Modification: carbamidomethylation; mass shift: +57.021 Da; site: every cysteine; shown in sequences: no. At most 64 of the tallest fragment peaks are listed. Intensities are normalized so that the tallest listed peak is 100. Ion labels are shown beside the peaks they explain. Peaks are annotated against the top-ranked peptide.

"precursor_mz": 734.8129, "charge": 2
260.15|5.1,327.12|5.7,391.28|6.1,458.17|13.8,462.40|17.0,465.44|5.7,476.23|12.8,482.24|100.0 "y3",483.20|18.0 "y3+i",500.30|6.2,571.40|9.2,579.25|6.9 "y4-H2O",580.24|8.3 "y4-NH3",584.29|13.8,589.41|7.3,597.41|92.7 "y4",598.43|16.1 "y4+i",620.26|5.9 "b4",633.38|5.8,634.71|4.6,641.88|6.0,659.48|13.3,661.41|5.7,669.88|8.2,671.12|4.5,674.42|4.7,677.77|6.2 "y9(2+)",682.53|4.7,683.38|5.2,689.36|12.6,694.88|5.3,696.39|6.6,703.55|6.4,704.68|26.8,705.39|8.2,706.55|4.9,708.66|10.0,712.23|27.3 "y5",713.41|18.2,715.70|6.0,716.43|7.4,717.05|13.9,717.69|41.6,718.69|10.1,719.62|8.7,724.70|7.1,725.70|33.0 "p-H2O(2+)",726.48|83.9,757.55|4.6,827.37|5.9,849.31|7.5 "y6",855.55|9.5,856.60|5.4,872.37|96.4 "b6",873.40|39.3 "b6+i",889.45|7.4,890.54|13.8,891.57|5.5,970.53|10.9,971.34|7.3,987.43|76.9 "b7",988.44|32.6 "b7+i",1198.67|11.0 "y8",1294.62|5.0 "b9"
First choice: NRYWHDN[+0.9840]CFR (99%)
Molecular formula: C64H85N21O18S
Monoisotopic mass: 1467.6102 Da
Cleavages seen: 7 of 9
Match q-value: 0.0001
Species: Mus musculus
Neutral mass: 1467.611 Da
Stretches of unproven order: Y3-W4, C8-F9

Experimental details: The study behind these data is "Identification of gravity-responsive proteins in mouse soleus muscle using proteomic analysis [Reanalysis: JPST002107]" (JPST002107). Source organism: Mus musculus. Sample details: strain: C57BL/6J; material: soleus muscle; treatment: hypergravity. The peptides result from digestion with trypsin. The measurements were made on LTQ Orbitrap Elite. Fragment m/z values are accurate only to about 0.5.